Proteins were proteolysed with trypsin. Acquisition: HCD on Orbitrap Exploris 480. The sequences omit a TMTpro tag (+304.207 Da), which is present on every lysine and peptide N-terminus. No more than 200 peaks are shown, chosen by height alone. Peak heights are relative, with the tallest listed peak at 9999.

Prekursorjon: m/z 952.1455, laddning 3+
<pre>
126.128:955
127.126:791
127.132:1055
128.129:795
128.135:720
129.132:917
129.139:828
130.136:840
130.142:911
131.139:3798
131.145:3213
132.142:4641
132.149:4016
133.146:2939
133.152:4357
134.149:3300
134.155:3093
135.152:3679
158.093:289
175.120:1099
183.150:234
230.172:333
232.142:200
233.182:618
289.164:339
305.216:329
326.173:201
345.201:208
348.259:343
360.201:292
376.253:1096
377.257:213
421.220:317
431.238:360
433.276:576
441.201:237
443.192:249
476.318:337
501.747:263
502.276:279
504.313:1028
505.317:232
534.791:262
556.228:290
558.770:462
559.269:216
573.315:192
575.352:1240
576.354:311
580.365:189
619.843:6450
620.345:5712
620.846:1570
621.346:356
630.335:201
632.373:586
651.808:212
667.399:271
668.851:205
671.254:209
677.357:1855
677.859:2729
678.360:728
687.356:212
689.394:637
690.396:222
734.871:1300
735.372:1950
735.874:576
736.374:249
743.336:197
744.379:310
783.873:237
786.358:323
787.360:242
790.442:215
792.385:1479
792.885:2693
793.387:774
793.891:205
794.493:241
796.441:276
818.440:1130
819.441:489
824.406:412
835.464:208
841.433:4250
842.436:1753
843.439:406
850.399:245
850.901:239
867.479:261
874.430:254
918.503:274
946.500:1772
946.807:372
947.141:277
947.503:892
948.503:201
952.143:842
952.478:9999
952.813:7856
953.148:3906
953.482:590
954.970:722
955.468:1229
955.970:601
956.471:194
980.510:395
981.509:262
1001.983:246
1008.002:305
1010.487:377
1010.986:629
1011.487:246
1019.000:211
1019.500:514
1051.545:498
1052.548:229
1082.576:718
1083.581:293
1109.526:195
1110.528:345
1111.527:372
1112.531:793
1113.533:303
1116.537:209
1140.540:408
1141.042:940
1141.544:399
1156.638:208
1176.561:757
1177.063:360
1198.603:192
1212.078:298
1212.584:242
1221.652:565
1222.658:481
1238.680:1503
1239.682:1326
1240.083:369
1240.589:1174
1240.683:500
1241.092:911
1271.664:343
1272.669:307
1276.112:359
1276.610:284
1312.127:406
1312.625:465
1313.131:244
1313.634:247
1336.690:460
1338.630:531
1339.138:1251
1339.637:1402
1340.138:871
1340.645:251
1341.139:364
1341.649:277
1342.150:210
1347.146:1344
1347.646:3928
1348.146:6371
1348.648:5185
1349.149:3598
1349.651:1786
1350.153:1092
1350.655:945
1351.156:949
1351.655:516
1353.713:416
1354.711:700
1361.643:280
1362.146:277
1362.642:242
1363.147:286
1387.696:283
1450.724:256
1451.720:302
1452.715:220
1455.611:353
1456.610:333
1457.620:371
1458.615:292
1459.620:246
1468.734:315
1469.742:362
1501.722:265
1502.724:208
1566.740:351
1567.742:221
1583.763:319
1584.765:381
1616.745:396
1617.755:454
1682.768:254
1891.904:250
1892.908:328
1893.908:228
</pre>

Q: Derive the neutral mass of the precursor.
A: The calculation (m/z − 1.00728) × 3 returns 2853.415 Da.

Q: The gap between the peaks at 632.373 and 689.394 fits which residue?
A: A gap of 57.021 fits glycine (G), residue mass 57.021.

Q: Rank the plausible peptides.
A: AGAAGGEQPLDDDDGLARPGGGAAAAGGR
Match confidence: very strong, 99%

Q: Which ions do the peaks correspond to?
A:
| m/z | ion |
|---|---|
| 619.843 | y15++ |
| 620.345 | y15++ 13C |
| 132.142 | reporter ion |
| 133.152 | reporter ion |
| 841.433 | y11 |
| 132.149 | reporter ion |
| 131.139 | reporter ion |
| 135.152 | reporter ion |
| 134.149 | reporter ion |
| 131.145 | reporter ion |
| 134.155 | reporter ion |
| 133.146 | reporter ion |
| 677.859 | y16++ 13C |
| 792.885 | y18++ 13C |
| 735.372 | y17++ 13C |
| 677.357 | y16++ |
| 946.500 | b8 |
| 842.436 | y11 13C |
| 620.846 | y15++ 13C2 |
| 1238.680 | y15 |
| 792.385 | y18++ |
| 1239.682 | y15 13C |
| 734.871 | y17++ |
| 575.352 | b4 |
| 955.468 | y21++ 13C |
| 818.440 | b7 |
| 175.120 | y1 |
| 376.253 | b1 |
| 127.132 | reporter ion |
| 504.313 | b3 |
| 126.128 | reporter ion |
| 1141.042 | y25++ 13C |
| 129.132 | reporter ion |
| 130.142 | reporter ion |
| 947.503 | b8 13C |
| 952.143 | p+++ |
| 130.136 | reporter ion |
| 129.139 | reporter ion |
| 128.129 | reporter ion |
| 127.126 | reporter ion |
| 793.387 | y18++ 13C2 |
| 678.360 | y16++ 13C2 |
| 954.970 | y21++ |
| 128.135 | reporter ion |
| 689.394 | b6 |
| 1010.986 | y22-NH3++ 13C |
| 955.970 | y21++ 13C2 |
| 632.373 | b5 |
| 433.276 | b2 |
| 735.874 | y17++ 13C2 |
| 1221.652 | y15-NH3 |
| 1240.683 | y15 13C2 |
| 1051.545 | y13-NH3 |
| 819.441 | b7 13C |
| 1222.658 | y15-NH3 13C |
| 1336.690 | y16-NH3 |
| 1617.755 | b14 13C |
| 1353.713 | y16 |
| 824.406 | y11-NH3 |
| 1140.540 | y25++ |
| 843.439 | y11 13C2 |
| 1141.544 | y25++ 13C2 |
| 1616.745 | b14 |
| 980.510 | y12-NH3 |
| 1584.765 | y18 13C |
| 1010.487 | y22-NH3++ |
| 1240.083 | y28++ |
| 1469.742 | y17 13C |
| 431.238 | y5 |
| 621.346 | y15++ 13C3 |
| 1566.740 | y18-NH3 |
| 348.259 | a1 |
| 1271.664 | b11 |
| 289.164 | y3 |
| 476.318 | a3 |
| 305.216 | cleaved tag |
| 1892.908 | y21-NH3 13C |
| 1583.763 | y18 |
| 421.220 | y11++ |
| 1468.734 | y17 |
| 576.354 | b4 13C |
| 744.379 | y10 |
| 1272.669 | b11 13C |
| 1451.720 | y17-NH3 |
| 360.201 | y4 |
| 556.228 | int. PLDDD |
| 158.093 | y1-NH3 |
| 502.276 | y6 |
| 918.503 | a8 |
| 1501.722 | b13 |
| 534.791 | y13++ |
| 981.509 | y12-NH3 13C |
| 1450.724 | y17-H2O |
| 1891.904 | y21-NH3 |
| 736.374 | y17++ 13C3 |
| 1011.487 | y22-NH3++ 13C2 |
| 441.201 | int. PLDD |
| 783.873 | y18-NH3++ |
| 505.317 | b3 13C |
| 1052.548 | y13-NH3 13C |
| 1893.908 | y21-NH3 13C2 |
| 690.396 | b6 13C |
| 1567.742 | y18-NH3 13C |
| 1452.715 | y17-NH3 13C |
| 790.442 | a7 |
| 377.257 | b1 13C |
| 687.356 | y9 |
| 1019.000 | y22++ |
| 671.254 | int. PLDDDD |
| 1156.638 | b10 |
| 1502.724 | b13 13C |
| 793.891 | y18++ 13C3 |
| 630.335 | y8 |
| 326.173 | int. PLD |
| 948.503 | b8 13C2 |
| 232.142 | y2 |
| 956.471 | y21++ 13C3 |
| 573.315 | y7 |

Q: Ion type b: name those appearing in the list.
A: b1, b2, b3, b4, b5, b6, b7, b8, b10, b11, b13 and b14.

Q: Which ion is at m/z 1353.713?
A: You are looking at y16 at m/z 1353.713, which corresponds to the last 16 residues (DGLARPGGGAAAAGGR), charge 1+.

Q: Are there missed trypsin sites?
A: None.

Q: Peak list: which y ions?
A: y1, y2, y3, y4, y5, y6, y7, y8, y9, y10, y11, y13, y15, y16, y17, y18, y21, y22, y25 and y28.